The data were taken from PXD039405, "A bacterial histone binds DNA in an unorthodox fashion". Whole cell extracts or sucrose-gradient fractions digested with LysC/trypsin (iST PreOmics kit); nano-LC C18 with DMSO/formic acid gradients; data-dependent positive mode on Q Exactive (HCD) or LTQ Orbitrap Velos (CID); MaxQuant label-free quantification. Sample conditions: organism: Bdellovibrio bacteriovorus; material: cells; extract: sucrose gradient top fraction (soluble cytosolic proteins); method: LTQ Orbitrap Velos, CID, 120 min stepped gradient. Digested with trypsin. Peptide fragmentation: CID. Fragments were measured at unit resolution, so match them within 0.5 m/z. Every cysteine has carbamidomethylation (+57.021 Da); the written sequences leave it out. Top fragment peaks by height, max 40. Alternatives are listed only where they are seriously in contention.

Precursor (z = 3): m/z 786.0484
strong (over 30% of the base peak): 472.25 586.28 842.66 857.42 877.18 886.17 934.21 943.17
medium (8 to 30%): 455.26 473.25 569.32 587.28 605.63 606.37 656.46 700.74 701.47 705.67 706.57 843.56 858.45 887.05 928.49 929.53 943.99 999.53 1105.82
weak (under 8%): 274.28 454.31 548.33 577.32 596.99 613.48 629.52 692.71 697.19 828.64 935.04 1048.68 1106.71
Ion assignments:
- 472.25: y(4)
- 586.28: y(5)
- 857.42: y(8)
- 928.49: y(9)
- 999.53: y(10)
- 548.33: b(10)(2+)
- 605.63: b(11)(2+)
- 842.66: b(16)(2+)
- 886.17: b(17)(2+)
- 943.17: b(18)(2+)
- 1048.68: b(20)(2+)
- 1105.82: b(21)(2+)
- 454.31: y(4)-H2O
- 455.26: y(4)-NH3
- 569.32: y(5)-NH3
- 577.32: b(5)-NH3
- 596.99: b(11)-H2O(2+)
- 877.18: b(17)-H2O(2+)
- 934.21: b(18)-H2O(2+)
- 473.25: y(4)+i
- 587.28: y(5)+i
- 858.45: y(8)+i
- 929.53: y(9)+i
Best match: RHDGQAVTTEDFAAAISNPNNK (prob. 90%)
Molecular formula: C98H154N32O36
Monoisotopic mass: 2355.1203 Da
Error: +1.3 ppm
Share of listed intensity explained: 76%
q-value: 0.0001
Source protein: Aminopeptidase N (pepN, Q6MK88)
Residues: 408-429
Taxon: Bdellovibrio bacteriovorus
Observed mass: 2355.123 Da